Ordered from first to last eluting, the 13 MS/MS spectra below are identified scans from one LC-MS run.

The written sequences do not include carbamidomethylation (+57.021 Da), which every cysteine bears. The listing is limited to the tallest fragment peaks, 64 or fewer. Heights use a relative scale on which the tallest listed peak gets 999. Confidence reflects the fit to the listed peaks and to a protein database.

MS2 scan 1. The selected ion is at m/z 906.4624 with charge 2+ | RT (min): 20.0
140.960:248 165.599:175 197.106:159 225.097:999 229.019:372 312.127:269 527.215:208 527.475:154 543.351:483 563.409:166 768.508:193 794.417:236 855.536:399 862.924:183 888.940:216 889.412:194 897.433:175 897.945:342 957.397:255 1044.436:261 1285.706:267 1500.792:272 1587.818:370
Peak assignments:
543.351	y5
768.508	y7
855.536	y8
1285.706	y12
1500.792	y14
1587.818	y15
794.417	y15(2+)
225.097	b2
312.127	b3
527.215	b5
957.397	b9
1044.436	b10
197.106	a2
897.945	parent-17(2+)
Best candidate: SHSSQSSQQSPKPSVIK, 90%
Calculated mass: 1810.9173 Da | Protein match: Protein piccolo (PCLO, Q9Y6V0) | Location: 4837-4853 | Protein's organism: Homo sapiens | Precursor neutral mass: 1810.910 Da

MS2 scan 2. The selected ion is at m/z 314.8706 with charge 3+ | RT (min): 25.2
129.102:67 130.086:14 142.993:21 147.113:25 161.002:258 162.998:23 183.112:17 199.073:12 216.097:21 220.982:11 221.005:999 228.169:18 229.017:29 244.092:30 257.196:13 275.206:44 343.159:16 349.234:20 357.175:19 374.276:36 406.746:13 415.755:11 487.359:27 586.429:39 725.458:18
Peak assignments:
147.113	y1
275.206	y2
374.276	y3
487.359	y4
586.429	y5
357.175	b3
129.102	y1-18
130.086	y1-17
257.196	y2-18
349.234	y6-18(2+)
406.746	y7-17(2+)
Best candidate: LNEVIVKK, 90%
Calculated mass: 941.5910 Da | Protein match: Solute carrier family 12 member 5 (SLC12A5, Q9H2X9) | Location: 1079-1086 | Protein's organism: Homo sapiens | Precursor neutral mass: 941.590 Da

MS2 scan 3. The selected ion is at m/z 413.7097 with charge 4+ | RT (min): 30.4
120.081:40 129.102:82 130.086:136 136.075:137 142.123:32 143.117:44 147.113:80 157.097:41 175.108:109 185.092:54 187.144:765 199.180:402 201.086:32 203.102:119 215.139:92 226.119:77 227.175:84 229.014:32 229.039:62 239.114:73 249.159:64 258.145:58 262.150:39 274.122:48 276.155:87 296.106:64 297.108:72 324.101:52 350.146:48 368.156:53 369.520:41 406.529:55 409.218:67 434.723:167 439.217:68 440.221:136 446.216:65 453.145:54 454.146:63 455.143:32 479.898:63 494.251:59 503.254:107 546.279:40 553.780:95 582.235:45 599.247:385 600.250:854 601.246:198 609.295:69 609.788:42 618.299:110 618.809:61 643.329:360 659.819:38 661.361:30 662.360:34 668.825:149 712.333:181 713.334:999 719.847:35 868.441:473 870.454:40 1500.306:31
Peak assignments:
262.150	y2
409.218	y3
643.329	y5
868.441	y7
434.723	y7(2+)
503.254	y8(2+)
369.520	y9(3+)
618.299	y10(2+)
668.825	y11(2+)
446.216	y11(3+)
479.898	y12(3+)
215.139	b2
546.279	b5
553.780	b10(2+)
494.251	y8-18(2+)
609.295	y10-18(2+)
609.788	y10-17(2+)
659.819	y11-18(2+)
187.144	a2
350.146	int. ETH-18
368.156	int. ETH
120.081	immonium F
Best candidate: TLTTETHPQPHFSR, 99%
Calculated mass: 1650.8114 Da | Protein match: Ankyrin-3 (ANK3, Q12955) | Location: 1858-1871 | Protein's organism: Homo sapiens | Precursor neutral mass: 1650.810 Da

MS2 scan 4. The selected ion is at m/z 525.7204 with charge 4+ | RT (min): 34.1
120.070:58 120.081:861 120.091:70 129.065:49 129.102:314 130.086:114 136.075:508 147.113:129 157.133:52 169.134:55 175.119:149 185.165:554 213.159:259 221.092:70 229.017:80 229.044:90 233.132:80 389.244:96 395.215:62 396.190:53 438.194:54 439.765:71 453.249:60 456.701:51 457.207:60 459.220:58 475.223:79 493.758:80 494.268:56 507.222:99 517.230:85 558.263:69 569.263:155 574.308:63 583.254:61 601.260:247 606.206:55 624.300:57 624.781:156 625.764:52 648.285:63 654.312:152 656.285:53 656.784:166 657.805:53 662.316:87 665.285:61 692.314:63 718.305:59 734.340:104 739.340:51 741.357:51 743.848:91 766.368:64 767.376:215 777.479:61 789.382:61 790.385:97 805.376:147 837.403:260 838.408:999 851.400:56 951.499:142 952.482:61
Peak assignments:
175.119	y1
459.220	y3
718.305	y5
456.701	y7(2+)
507.222	y8(2+)
601.260	y10(2+)
665.285	y11(2+)
221.092	b2
395.215	y3-64
654.312	y5-64
475.223	y8-64(2+)
569.263	y10-64(2+)
656.285	y11-18(2+)
656.784	y11-17(2+)
606.206	b7-18
120.081	immonium F
136.075	immonium Y
Best candidate: YGDGGSSFQSTTGHCVHM[Oxidation]R, 90%
Calculated mass: 2098.8585 Da | Protein match: Heterogeneous nuclear ribonucleoprotein H2 (HNRNPH2, P55795) | Location: 276-294 | Protein's organism: Homo sapiens | Precursor neutral mass: 2098.852 Da

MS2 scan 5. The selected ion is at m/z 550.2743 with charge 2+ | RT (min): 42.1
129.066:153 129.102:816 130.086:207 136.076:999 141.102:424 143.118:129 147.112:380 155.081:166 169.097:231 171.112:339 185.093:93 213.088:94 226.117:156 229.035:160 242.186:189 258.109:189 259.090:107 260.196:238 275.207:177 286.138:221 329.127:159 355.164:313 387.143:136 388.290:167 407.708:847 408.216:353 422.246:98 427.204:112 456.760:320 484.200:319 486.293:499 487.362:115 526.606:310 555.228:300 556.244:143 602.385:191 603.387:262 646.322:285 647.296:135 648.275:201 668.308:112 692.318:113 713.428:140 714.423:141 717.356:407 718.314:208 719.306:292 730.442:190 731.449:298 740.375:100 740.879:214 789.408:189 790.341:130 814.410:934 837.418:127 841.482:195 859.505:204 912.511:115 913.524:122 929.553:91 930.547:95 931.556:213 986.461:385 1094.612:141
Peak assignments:
147.112	y1
260.196	y2
486.293	y4
646.322	y5
717.356	y6
814.410	y7
407.708	y7(2+)
986.461	y9
171.112	b2
286.138	b3
129.102	y1-18
130.086	y1-17
242.186	y2-18
143.118	a2
329.127	int. PAC
668.308	int. PACPEI
Best candidate: LGDPACPEIK, 99%
Calculated mass: 1098.5379 Da | Protein match: Rap1 GTPase-activating protein 1 (RAP1GAP, P47736) | Location: 639-648 | Protein's organism: Homo sapiens | Precursor neutral mass: 1098.534 Da
Looks chimeric with: APGAEEYAQQDVLKK [z=3] - b2 169.097, b3 226.117, y2 275.207, y3 388.290, y4 487.362, y5 602.385, y6 730.442

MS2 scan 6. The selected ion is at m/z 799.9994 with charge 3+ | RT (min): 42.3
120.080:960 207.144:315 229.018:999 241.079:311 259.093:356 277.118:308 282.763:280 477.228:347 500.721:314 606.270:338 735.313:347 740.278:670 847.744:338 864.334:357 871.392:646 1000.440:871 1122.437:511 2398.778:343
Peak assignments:
477.228	y4
606.270	y5
735.313	y6
1122.437	y9
871.392	b8
1000.440	b9
500.721	b9(2+)
241.079	int. EE-18
259.093	int. EE
277.118	int. EF
120.080	immonium F
Best candidate: LGRQDGDEEFEEEEEESENK, 90%
Calculated mass: 2396.9728 Da | Protein match: Zinc finger E-box-binding homeobox 2 (ZEB2, O60315) | Location: 1151-1170 | Protein's organism: Homo sapiens | Precursor neutral mass: 2396.976 Da

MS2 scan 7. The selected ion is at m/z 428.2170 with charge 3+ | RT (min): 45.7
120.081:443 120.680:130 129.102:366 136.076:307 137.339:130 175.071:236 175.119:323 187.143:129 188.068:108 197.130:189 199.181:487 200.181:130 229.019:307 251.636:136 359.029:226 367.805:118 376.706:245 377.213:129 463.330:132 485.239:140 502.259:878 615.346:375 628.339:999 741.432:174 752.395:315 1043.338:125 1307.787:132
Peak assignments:
175.119	y1
502.259	y4
251.636	y4(2+)
615.346	y5
752.395	y6
376.706	y6(2+)
485.239	y4-17
175.071	a2
Best candidate: DSNTLHLPTER, 90%
Calculated mass: 1281.6313 Da | Protein match: Serine/threonine-protein kinase SIK3 (SIK3, Q9Y2K2) | Location: 608-618 | Protein's organism: Homo sapiens | Precursor neutral mass: 1281.629 Da

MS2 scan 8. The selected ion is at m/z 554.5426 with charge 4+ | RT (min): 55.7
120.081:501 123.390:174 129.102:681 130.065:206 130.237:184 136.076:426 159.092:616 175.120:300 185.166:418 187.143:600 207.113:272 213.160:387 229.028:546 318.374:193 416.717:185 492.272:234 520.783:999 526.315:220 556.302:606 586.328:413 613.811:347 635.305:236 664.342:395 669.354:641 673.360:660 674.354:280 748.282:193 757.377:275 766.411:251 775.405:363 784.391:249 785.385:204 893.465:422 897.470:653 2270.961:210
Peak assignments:
175.120	y1
492.272	y10(2+)
520.783	y11(2+)
556.302	y12(2+)
613.811	y13(2+)
664.342	y14(2+)
775.405	b7
757.377	b7-18
785.385	b17-18(2+)
Best candidate: KSMEVLSITDAGGGGSPVPTRR, 90%
Calculated mass: 2214.1427 Da | Protein match: Serine/threonine-protein kinase BRSK1 (BRSK1, Q8TDC3) | Location: 398-419 | Protein's organism: Homo sapiens | Precursor neutral mass: 2214.141 Da

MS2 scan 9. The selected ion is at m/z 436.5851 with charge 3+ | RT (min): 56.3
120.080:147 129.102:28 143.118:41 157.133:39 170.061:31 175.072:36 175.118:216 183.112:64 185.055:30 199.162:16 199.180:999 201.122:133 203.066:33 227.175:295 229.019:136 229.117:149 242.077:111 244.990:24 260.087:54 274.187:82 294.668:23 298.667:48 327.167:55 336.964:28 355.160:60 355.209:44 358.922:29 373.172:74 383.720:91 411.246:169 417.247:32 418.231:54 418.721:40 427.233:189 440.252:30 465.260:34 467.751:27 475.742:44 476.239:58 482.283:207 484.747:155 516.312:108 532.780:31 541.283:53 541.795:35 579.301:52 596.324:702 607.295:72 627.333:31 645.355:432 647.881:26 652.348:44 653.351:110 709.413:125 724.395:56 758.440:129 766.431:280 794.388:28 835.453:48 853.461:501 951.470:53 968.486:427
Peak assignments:
175.118	y1
274.187	y2
411.246	y3
482.283	y4
596.324	y5
298.667	y5(2+)
709.413	y6
355.209	y6(2+)
766.431	y7
383.720	y7(2+)
853.461	y8
427.233	y8(2+)
968.486	y9
484.747	y9(2+)
541.283	y10(2+)
227.175	b2
465.260	y4-17
579.301	y5-17
835.453	y8-18
418.231	y8-18(2+)
418.721	y8-17(2+)
951.470	y9-17
475.742	y9-18(2+)
476.239	y9-17(2+)
532.780	y10-17(2+)
199.180	a2
175.072	int. DS-28
185.055	int. DS-18
201.122	int. LD-28
203.066	int. DS
229.117	int. LD
242.077	int. DSG-18
260.087	int. DSG
373.172	int. LDSG
Best candidate: LLLDSGINAHVR, 99%
Calculated mass: 1306.7357 Da | Protein match: Caskin-1 (CASKIN1, Q8WXD9) | Location: 239-250 | Protein's organism: Homo sapiens | Precursor neutral mass: 1306.733 Da

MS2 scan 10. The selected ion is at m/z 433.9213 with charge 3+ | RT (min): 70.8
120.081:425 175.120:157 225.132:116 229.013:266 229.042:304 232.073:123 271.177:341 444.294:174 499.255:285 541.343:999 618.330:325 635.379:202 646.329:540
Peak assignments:
175.120	y1
444.294	y4
541.343	y5
271.177	y5(2+)
499.255	b5
646.329	b6
120.081	immonium F
Best candidate: RGDGLFLPAVVR, 90%
Calculated mass: 1298.7459 Da | Protein match: Protein capicua homolog (CIC, Q96RK0) | Location: 211-222 | Protein's organism: Homo sapiens | Precursor neutral mass: 1298.742 Da

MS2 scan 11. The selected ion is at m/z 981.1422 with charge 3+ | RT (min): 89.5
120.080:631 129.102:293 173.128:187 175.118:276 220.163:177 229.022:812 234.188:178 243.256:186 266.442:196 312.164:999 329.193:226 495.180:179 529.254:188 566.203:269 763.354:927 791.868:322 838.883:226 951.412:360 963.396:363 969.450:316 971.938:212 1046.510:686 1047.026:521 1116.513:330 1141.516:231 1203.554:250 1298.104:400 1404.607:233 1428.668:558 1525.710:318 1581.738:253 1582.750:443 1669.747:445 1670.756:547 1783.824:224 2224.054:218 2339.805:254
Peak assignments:
969.450	y8
1116.513	y9
1203.554	y10
1428.668	y12
1525.710	y13
763.354	y13(2+)
1582.750	y14
791.868	y14(2+)
1669.747	y15
129.102	y1-18
173.128	a2
120.080	immonium F
1670.756	y15 isotope
Best candidate: LSFGEDNSPVILSGPPQSFSEEDSFKK, 90%
Calculated mass: 2940.4029 Da | Protein match: DNA polymerase iota (POLI, Q9UNA4) | Location: 309-335 | Protein's organism: Homo sapiens | Precursor neutral mass: 2940.405 Da

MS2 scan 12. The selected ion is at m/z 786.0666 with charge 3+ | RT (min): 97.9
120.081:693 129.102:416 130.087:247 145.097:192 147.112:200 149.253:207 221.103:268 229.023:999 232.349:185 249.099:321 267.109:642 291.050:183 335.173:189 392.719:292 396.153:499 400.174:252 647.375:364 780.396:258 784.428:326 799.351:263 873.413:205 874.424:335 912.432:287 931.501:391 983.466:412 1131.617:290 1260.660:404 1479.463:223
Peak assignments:
147.112	y1
647.375	y6
784.428	y7
392.719	y7(2+)
931.501	y8
1131.617	y10
1260.660	y11
267.109	b2
396.153	b3
799.351	b6
400.174	b6(2+)
912.432	b7
983.466	b8
129.102	y1-18
130.087	y1-17
249.099	b2-18
780.396	parent-17(3+)
120.081	immonium F
Best candidate: EHEQFQLAIESLFHATSLQK, 99%
Calculated mass: 2355.1859 Da | Protein match: Kalirin (KALRN, O60229) | Location: 932-951 | Protein's organism: Homo sapiens | Precursor neutral mass: 2355.178 Da

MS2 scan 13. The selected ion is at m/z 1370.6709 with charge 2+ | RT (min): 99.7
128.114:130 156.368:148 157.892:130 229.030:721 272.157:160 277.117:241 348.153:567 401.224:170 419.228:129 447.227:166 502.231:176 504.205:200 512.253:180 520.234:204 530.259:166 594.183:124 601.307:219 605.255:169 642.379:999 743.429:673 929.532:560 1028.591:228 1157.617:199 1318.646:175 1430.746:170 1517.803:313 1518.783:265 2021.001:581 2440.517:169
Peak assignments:
642.379	y6
743.429	y7
929.532	y9
1028.591	y10
1430.746	y13
1517.803	y14
2021.001	y18
277.117	b2
348.153	b3
447.227	b4
530.259	b5-18
601.307	b6-18
419.228	a4
272.157	int. AVT
502.231	int. LCEV
504.205	int. PDQY
Best candidate: EFAVTATPDQYSLCEVSVTPEGVIK, 90%
Calculated mass: 2739.3313 Da | Protein match: Rap guanine nucleotide exchange factor 2 (RAPGEF2, Q9Y4G8) | Location: 640-664 | Protein's organism: Homo sapiens | Precursor neutral mass: 2739.327 Da

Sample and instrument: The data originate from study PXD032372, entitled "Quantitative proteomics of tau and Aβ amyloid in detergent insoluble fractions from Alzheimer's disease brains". The sample analysed here came from Homo sapiens. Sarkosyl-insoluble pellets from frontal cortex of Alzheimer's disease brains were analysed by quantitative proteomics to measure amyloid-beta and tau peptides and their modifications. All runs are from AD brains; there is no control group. Sample conditions: material: frontal cortex; clinical group: Alzheimer's disease. Proteins were subjected to digestion with trypsin. Instrument = Orbitrap Eclipse; fragmentation = HCD.